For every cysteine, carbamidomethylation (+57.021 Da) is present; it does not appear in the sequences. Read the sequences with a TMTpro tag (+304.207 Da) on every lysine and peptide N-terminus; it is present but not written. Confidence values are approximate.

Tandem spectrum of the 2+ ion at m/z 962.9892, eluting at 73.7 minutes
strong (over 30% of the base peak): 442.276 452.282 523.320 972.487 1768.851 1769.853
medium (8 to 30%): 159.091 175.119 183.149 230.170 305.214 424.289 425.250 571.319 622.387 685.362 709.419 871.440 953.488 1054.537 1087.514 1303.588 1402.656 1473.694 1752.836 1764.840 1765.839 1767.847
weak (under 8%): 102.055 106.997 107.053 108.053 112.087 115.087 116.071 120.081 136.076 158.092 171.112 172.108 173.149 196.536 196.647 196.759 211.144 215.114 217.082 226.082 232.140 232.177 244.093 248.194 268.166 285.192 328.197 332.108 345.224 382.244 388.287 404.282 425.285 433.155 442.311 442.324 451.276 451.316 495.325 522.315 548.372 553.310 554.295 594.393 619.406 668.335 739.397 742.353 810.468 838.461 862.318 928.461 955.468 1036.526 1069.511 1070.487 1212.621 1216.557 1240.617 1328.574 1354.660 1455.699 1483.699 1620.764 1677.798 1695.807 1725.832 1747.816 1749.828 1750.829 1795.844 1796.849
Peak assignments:
ion	m/z
y1	175.119
y2	232.140
y3	345.224
y4	442.276
y5	571.319
y6	685.362
y7	871.440
y8	972.487
y9	1087.514
y10	1216.557
y11	1303.588
y12	1402.656
y13	1473.694
b1	452.282
b2	523.320
b3	622.387
b4	709.419
b5	838.461
b6	953.488
b7	1054.537
b8	1240.617
b9	1354.660
b10	1483.699
y1-NH3	158.092
y2-NH3	215.114
y3-NH3	328.197
y4-NH3	425.250
y5-H2O	553.310
y5-NH3	554.295
y6-NH3	668.335
y8-NH3	955.468
y9-H2O	1069.511
y9-NH3	1070.487
b7-H2O	1036.526
a1	424.289
a2	495.325
a3	594.393
a5	810.468
a8	1212.621
a10	1455.699
internal AV	171.112
internal PL-CO	183.149
internal PL	211.144
internal SE	217.082
internal NE-H2O	226.082
internal NE	244.093
internal PLG	268.166
internal SED	332.108
internal SEDT	433.155
imm(E)	102.055
imm(R-NH3)	112.087
imm(F)	120.081
imm(W)	159.091
tag ion	305.214
Ranking:
  FAVSEDTWNEPLGR [confident, 99%]
Chemical formula: C80[13C]7H130N20[15N]2O27; Error: -0.7 ppm; Explained intensity: 67%; Backbone bonds with an ion: 13 of 13; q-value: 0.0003; Precursor neutral mass: 1923.964 Da; Order not shown by the fragments: none

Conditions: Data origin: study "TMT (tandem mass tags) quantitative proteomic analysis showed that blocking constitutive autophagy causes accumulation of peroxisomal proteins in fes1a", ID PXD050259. The origin of the sample is Arabidopsis thaliana. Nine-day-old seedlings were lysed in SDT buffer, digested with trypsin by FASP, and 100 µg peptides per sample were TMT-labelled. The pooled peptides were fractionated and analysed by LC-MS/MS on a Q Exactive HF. Sample details: material: seedlings; medium: MS solid medium. Enzyme: trypsin. MS instrument: Q Exactive HF | fragmentation: HCD.